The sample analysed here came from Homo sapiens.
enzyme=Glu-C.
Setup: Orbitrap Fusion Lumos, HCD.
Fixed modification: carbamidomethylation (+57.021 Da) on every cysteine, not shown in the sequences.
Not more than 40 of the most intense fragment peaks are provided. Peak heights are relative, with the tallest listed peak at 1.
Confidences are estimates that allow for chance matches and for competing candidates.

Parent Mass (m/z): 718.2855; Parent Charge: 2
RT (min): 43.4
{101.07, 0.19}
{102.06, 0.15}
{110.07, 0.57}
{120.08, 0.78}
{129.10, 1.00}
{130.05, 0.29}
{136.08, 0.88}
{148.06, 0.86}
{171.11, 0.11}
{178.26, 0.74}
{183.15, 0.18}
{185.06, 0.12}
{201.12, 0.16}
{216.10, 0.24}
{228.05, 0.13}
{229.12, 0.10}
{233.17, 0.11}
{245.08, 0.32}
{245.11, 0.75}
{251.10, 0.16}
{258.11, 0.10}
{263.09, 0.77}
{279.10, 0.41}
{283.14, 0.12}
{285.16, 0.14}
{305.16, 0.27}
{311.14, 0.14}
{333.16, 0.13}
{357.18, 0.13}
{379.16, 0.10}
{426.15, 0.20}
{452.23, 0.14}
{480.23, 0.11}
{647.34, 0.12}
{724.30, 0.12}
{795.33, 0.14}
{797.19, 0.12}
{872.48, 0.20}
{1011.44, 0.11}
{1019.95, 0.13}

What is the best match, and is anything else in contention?
AGGFFEDASQYDE
How sure: 99%

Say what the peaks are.
mz,ion
148.06,y1
263.09,y2
426.15,y3
333.16,b4
480.23,b5
724.30,b7
795.33,b8
130.05,y1-H2O
245.08,y2-H2O
101.07,a2
305.16,a4
452.23,a5
216.10,internal SQ
251.10,internal YD-CO
279.10,internal YD
379.16,internal SQY
102.06,imm. E
120.08,imm. F
136.08,imm. Y

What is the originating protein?
Probable ATP-dependent RNA helicase DDX27 (DDX27, Q96GQ7), residues 173 to 185.

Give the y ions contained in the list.
y1, y2 and y3.

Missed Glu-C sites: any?
Cleavage did not occur after E6; the total is 1.

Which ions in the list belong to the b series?
b4, b5, b7 and b8.